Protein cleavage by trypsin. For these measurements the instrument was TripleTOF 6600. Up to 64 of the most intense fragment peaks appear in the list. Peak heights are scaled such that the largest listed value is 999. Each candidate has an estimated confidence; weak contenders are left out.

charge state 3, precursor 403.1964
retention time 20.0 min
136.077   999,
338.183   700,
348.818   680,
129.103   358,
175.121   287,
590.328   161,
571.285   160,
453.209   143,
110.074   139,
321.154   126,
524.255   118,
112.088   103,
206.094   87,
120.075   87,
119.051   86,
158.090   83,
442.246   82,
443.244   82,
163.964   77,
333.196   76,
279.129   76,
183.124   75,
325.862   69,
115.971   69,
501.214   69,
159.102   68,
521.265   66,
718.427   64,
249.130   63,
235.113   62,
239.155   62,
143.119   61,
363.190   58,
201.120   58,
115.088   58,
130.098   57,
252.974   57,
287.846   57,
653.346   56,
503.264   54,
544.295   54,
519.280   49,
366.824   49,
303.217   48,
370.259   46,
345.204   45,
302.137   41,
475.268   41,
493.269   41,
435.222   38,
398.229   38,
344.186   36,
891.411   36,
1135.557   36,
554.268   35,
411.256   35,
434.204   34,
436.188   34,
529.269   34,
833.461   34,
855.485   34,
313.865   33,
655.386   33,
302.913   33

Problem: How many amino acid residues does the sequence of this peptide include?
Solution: 10 residues long.

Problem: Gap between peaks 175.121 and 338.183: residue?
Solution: The residue mass of tyrosine (Y) is 163.063, which matches the gap of 163.062.

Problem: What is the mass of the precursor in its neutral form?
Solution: Evaluating 3 × (m/z − 1.00728) gives 1206.567 Da.

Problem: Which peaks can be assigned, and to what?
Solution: y1 at 175.12, y2 at 338.18, y3 at 453.21, y4 at 524.26, b5 at 521.27, y1-NH3 at 158.09, y2-NH3 at 321.15, y3-NH3 at 436.19, b5-H2O at 503.26, Imm-R-NH3 at 112.09, Imm-Y at 136.08

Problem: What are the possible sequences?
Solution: KAYGTYADYR - confident

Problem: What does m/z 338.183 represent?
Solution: That's y2 at m/z 338.183, in other words the last 2 residues (YR), charge 1+.